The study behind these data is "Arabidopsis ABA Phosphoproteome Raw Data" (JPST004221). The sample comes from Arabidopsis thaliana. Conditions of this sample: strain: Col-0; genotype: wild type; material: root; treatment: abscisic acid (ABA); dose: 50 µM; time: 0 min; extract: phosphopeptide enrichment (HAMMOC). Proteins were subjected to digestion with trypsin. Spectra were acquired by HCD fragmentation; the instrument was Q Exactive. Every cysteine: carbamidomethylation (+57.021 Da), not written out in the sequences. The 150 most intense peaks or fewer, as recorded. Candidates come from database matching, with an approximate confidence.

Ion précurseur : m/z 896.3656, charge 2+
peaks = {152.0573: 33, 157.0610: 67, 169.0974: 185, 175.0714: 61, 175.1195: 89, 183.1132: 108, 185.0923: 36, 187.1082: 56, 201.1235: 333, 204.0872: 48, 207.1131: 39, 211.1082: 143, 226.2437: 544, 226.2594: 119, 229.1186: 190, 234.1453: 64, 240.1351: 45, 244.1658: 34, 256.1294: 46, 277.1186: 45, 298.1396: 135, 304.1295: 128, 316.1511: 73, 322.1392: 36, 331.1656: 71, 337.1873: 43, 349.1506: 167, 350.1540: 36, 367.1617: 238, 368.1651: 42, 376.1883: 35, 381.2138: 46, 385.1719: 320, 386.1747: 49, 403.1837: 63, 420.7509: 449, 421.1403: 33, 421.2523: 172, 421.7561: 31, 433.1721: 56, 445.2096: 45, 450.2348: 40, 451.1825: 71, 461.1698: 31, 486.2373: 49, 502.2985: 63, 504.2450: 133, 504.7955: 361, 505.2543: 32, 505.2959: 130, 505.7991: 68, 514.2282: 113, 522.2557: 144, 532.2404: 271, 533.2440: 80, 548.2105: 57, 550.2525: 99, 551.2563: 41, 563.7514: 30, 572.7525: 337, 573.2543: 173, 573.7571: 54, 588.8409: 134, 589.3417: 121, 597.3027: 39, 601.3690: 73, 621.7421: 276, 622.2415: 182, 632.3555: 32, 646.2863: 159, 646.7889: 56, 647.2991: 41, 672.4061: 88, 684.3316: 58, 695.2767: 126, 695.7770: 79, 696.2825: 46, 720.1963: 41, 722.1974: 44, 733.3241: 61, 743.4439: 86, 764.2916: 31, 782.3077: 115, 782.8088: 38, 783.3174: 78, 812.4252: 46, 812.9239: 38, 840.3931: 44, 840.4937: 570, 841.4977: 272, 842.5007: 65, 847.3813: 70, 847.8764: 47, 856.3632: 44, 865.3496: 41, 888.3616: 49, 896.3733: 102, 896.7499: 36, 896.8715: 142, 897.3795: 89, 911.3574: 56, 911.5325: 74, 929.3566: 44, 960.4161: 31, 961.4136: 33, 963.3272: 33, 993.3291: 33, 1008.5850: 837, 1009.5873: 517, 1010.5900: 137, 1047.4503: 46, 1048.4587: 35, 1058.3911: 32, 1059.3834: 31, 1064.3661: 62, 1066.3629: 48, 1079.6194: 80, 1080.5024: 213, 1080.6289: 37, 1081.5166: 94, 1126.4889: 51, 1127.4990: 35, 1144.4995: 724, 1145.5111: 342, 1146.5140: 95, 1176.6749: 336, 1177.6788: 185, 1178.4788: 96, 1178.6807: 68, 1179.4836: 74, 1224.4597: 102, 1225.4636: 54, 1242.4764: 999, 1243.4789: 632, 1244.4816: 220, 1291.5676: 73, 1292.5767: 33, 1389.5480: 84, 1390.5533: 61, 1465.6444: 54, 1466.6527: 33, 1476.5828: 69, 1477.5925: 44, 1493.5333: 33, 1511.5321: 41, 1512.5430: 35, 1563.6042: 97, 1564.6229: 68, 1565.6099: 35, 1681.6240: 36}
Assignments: int SS-H2O at 157.0610; int VS-H2O at 169.0974; int SS at 175.0714; int PS at 185.0923; int VS at 187.1082; a2 at 201.1235; b2-H2O at 211.1082; b2 at 229.1186; y2 at 234.1453; b3-H2O at 298.1396; int SSF-H2O at 304.1295; b3 at 316.1511; int SSF at 322.1392; y3 at 381.2138; b4-H2O at 385.1719; b4-H2O iso1 at 386.1747; b4 at 403.1837; y4-H3PO4 at 450.2348; int PSEM[+15.9949] at 461.1698; a5 at 522.2557; b5-H2O at 532.2404; b5-H2O iso1 at 533.2440; y4 at 548.2105; b5 at 550.2525; b5 iso1 at 551.2563; y10-H3PO4^2+ at 572.7525; y10-H3PO4^2+ iso1 at 573.2543; y10-H3PO4^2+ iso2 at 573.7571; y5-H3PO4 at 597.3027; y10^2+ at 621.7421; y10^2+ iso1 at 622.2415; y11-H3PO4^2+ at 646.2863; y11-H3PO4^2+ iso1 at 646.7889; b6 at 647.2991; y6-H3PO4 at 684.3316; y5 at 695.2767; y5 iso1 at 696.2825; y13-H3PO4^2+ at 733.3241; y6 at 782.3077; y6 iso1 at 783.3174; prec-H3PO4^2+ at 847.3813; prec-H3PO4^2+ iso1 at 847.8764; y7-CH4SO at 865.3496; y7 at 929.3566; y8-H3PO4 at 960.4161; y8-H3PO4 iso1 at 961.4136; y9-H3PO4 at 1047.4503; y9-H3PO4 iso1 at 1048.4587; y8 at 1058.3911; y10-H3PO4 at 1144.4995; y10-H3PO4 iso1 at 1145.5111; y10-H3PO4 iso2 at 1146.5140; y10-CH4SO at 1178.4788; y10-CH4SO iso1 at 1179.4836; y10-H2O at 1224.4597; y10-H2O iso1 at 1225.4636; y10 at 1242.4764; y10 iso1 at 1243.4789; y10 iso2 at 1244.4816; y11-H3PO4 at 1291.5676; y11-H3PO4 iso1 at 1292.5767; y11 at 1389.5480; y11 iso1 at 1390.5533; y13-H3PO4 at 1465.6444; y13-H3PO4 iso1 at 1466.6527; y12 at 1476.5828; y12 iso1 at 1477.5925; y13 at 1563.6042
Candidate sequences:
1. EVSSFPSEM[+15.9949]SFS[+79.9663]FSK - high
Elemental formula: C76H111N16O30PS | Calculated monoisotopic mass: 1790.7110 Da | Precursor mass error: +3.1 ppm | Bonds covered: 12 of 14 | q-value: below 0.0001